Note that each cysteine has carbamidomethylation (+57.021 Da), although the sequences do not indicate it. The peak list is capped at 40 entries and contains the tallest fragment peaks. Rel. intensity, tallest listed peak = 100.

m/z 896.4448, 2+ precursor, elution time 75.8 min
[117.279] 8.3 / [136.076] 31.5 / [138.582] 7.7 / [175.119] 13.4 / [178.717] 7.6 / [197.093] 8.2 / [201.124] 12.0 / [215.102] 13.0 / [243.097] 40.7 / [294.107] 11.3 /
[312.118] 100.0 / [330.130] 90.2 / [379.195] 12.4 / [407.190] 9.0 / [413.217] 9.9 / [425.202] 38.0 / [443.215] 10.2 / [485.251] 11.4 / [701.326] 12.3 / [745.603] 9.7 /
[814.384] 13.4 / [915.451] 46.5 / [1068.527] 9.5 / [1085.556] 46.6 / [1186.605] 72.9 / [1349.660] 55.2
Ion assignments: {"175.119": "y1", "485.251": "y3", "701.326": "y5", "915.451": "y7", "1085.556": "y9", "1186.605": "y10", "1349.660": "y11", "243.097": "b2", "330.130": "b3", "443.215": "b4", "1068.527": "y9-NH3", "312.118": "b3-H2O", "425.202": "b4-H2O", "215.102": "a2", "201.124": "internal SI", "136.076": "immonium Y"}
Leading candidate: (ac)-EASIYTGITLSEYFR
Probability correct: 90%
Modifications: acetylation on the N-terminus; Molecular formula: C82H122N18O27; Mass error: +1.3 ppm; From protein: V-type proton ATPase catalytic subunit A (ATP6V1A, P38606); Position in protein: 324-338; Taxon: Homo sapiens; Order not shown by the fragments: E1-A2, G7-I8, T9-L10, S11-E12, Y13-F14

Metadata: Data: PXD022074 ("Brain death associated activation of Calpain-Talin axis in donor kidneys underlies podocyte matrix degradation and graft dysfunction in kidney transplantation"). Sample origin: Homo sapiens. Sample conditions: run type: fraction series; material: kidney cortex biopsy, pooled; fraction: gel slice 10. The protease here was trypsin. The spectra were recorded on Q Exactive HF.